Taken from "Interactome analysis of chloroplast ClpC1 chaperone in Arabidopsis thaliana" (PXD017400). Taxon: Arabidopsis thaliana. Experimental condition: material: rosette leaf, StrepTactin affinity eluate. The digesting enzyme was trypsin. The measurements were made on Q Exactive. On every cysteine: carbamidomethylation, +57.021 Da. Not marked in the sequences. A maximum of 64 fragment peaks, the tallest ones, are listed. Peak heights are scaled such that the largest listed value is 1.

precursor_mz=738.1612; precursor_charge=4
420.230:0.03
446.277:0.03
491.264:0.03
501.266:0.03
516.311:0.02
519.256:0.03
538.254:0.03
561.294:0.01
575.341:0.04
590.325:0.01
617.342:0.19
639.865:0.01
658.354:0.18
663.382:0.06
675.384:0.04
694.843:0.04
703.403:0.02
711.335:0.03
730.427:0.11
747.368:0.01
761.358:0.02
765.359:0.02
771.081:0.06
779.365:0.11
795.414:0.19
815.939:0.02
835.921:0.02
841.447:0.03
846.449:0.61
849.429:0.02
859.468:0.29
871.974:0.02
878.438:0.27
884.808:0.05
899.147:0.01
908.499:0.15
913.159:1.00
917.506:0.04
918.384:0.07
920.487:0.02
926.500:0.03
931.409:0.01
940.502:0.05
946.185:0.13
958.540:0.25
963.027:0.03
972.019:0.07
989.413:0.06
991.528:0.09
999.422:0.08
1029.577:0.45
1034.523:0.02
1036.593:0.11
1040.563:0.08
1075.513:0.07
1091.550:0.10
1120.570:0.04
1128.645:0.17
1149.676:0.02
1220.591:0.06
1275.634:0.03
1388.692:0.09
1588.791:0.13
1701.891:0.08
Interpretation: LVSLPEIRETGEYIAELKLHPDVTAR (confidence 99%)
PTMs: none | Theoretical neutral mass: 2948.5971 Da | Mass error: +6.3 ppm | Share of listed intensity explained: 41% | Bond coverage: 13 of 25 | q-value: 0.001 | Residues whose order the peaks leave open: S3-L4, P5-E6, I7-I14, V23-R26
Assignments: y4+ at 446.277, y5+ at 561.294, y10++ at 575.341, y11++ at 639.865, y6+ at 658.354, y12++ at 675.384, y20+++ at 771.081, y7+ at 795.414, y22+++ at 846.449, y8+ at 908.499, y24+++ at 913.159, y25+++ at 946.185, y9+ at 1036.593, y10+ at 1149.676
Likely co-fragmented peptide: GSGFVAVEIPFTPR [z=2] - b6+ at 519.256, y5+ at 617.342, y6+ at 730.427, b8+ at 747.368, y7+ at 859.468, y8+ at 958.540, y9+ at 1029.577, y10+ at 1128.645